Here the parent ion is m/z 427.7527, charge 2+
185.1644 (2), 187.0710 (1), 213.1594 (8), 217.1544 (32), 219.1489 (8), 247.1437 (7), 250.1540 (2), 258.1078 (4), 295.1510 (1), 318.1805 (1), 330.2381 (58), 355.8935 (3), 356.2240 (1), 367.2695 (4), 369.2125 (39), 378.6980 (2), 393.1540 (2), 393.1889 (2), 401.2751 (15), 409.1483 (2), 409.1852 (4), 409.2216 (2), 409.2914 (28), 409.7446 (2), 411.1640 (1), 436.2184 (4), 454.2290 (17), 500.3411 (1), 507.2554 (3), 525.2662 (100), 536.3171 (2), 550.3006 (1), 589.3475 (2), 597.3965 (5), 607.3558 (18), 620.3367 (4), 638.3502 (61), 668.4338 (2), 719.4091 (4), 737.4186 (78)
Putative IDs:
1. ADAPVALVV (prob. 99%)
Formula: C39H67N9O12
Mass error: -0.1 ppm
Matched intensity: 75%
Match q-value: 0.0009
From protein: Zinc phosphodiesterase ELAC protein 2 (ELAC2, Q9BQ52)
Order not shown by the fragments: A1-D2
Annotation:
217.15 → y2
330.24 → y3
401.28 → y4
500.34 → y5
597.40 → y6
668.43 → y7
187.07 → b2
258.11 → b3
454.23 → b5
525.27 → b6
638.35 → b7
737.42 → b8
436.22 → b5-H2O
507.26 → b6-H2O
620.34 → b7-H2O
719.41 → b8-H2O
185.16 → internal LV-CO
213.16 → internal LV

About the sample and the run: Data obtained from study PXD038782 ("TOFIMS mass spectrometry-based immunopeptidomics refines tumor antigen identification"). Biological source: Homo sapiens. The sample: extract: HLA ligand immunoaffinity purification; method: Orbitrap Fusion Lumos DDA. Digestion: none; peptides measured without protease treatment. The fragmentation method was CID.